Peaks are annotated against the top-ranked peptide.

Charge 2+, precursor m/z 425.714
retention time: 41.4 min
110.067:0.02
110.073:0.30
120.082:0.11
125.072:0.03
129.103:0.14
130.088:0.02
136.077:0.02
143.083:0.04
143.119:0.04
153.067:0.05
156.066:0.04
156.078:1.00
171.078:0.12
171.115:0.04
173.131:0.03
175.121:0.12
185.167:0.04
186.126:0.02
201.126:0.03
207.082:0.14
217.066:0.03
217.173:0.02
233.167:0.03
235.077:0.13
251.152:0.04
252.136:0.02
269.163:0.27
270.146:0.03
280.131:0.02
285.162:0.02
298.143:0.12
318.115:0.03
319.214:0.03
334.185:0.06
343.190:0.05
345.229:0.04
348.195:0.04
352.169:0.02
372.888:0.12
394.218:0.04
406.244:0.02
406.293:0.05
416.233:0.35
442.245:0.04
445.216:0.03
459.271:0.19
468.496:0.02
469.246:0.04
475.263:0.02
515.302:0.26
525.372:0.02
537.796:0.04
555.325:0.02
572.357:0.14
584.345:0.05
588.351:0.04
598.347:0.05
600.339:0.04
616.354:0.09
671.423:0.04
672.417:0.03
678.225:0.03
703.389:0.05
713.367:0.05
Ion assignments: 156.078 [y1+], 416.233 [y3+], 110.073 [Imm-H], 269.163 [y2+], 515.302 [y4+], 207.082 [a2+], 235.077 [b2+], 171.078 [b2-CH4SO+], 120.082 [Imm-F], 616.354 [y5+], 703.389 [y6+], 343.190 [y6-H2O++], 598.347 [y5-H2O+], 348.195 [int TVF], 251.152 [y2-H2O+], 318.115 [b3-H2O+], 201.126 [int TV], 173.131 [int TV-CO], 217.066 [b2-H2O+]
Possible identities:
* M(+15.99)STVFLH: 99%
Molecular formula: C38H59N9O11S
Calculated mass: 849.4055 Da
Intensity explained: 60%
Cleavages seen: 6 of 6
Source protein: Zona pellucida-like domain-containing protein 1 (ZPLD1, Q8TCW7)
Taxon: Homo sapiens
Precursor neutral mass: 849.413 Da
Residues whose order the peaks leave open: none

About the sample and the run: This one is from Homo sapiens. The method of fragmentation was HCD.